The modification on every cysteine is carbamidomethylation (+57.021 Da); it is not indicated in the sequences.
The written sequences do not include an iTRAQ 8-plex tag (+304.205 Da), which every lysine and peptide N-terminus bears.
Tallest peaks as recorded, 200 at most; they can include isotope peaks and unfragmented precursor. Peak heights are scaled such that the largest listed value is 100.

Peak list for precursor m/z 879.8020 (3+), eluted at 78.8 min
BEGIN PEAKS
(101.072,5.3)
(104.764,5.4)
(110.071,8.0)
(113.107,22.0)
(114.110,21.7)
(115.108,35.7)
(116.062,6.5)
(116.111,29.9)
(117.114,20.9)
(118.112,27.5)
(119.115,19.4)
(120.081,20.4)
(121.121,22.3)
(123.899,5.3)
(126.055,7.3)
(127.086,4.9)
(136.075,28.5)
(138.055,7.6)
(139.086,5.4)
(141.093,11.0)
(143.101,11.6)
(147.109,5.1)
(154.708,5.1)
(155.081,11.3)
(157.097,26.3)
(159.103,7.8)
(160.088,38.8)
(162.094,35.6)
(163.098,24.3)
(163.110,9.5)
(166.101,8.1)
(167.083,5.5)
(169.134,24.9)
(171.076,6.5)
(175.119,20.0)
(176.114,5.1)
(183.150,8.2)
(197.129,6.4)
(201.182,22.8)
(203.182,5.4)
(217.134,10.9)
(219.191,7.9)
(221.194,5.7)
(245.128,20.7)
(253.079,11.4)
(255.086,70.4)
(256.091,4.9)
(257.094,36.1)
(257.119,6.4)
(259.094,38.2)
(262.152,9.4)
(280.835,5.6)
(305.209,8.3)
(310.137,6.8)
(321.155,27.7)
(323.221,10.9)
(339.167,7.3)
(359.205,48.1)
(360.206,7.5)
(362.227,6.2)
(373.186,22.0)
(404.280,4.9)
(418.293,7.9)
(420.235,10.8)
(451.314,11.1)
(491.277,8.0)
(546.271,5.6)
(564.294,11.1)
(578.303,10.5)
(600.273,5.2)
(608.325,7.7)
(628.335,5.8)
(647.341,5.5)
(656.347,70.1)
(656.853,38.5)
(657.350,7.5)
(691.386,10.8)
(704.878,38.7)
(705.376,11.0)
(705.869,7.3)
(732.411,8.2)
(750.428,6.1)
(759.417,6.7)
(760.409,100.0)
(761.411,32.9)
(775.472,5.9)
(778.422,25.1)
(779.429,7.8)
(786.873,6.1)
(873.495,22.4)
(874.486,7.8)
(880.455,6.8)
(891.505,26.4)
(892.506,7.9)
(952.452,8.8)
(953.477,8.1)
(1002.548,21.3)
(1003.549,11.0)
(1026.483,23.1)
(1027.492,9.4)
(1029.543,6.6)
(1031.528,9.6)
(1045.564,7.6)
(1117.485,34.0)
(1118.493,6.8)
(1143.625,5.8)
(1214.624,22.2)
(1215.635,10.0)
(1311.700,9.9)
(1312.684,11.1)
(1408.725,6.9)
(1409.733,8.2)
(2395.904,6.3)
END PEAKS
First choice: GESLSLPGPSPPPDGTEQVIISR
Confidence in the match: confident
PTMs: only the fixed ones
Explained intensity: 46%
Bonds covered: 13 of 22
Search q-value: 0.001
Observed mass: 2636.384 Da
Fragment ions: 175.119 y1 +R, 262.152 y2 +S, 1002.548 y9, 1214.624 y11 +PD, 1311.700 y12 +P, 656.347 y12++, 1408.725 y13 +P, 704.878 y13++, 362.227 b1 +G, 491.277 b2 +E, 578.303 b3 +S, 691.386 b4 +L, 778.422 b5 +S, 891.505 b6 +L, 1045.564 b8 +PG, 245.128 y2-NH3, 647.341 y12-H2O++, 760.409 b5-H2O, 873.495 b6-H2O, 750.428 a5, 310.137 PPD internal, 339.167 PGPS internal, 101.072 imm Q, 113.107 reporter, 114.110 reporter, 115.108 reporter, 116.111 reporter, 117.114 reporter, 118.112 reporter, 119.115 reporter, 121.121 reporter, 656.853 y12++ 13C, 657.350 y12++ 13C2, 705.376 y13++ 13C, 761.411 b5-H2O 13C, 779.429 b5 13C, 892.506 b6 13C, 1003.549 y9 13C, 1215.635 y11 13C, 1409.733 y13 13C

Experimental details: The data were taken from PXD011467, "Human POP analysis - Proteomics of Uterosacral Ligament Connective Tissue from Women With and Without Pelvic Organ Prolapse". This one is from Homo sapiens. Conditions of this sample: material: uterosacral ligament connective tissue. Proteins were proteolysed with trypsin. Spectra were acquired on Q Exactive.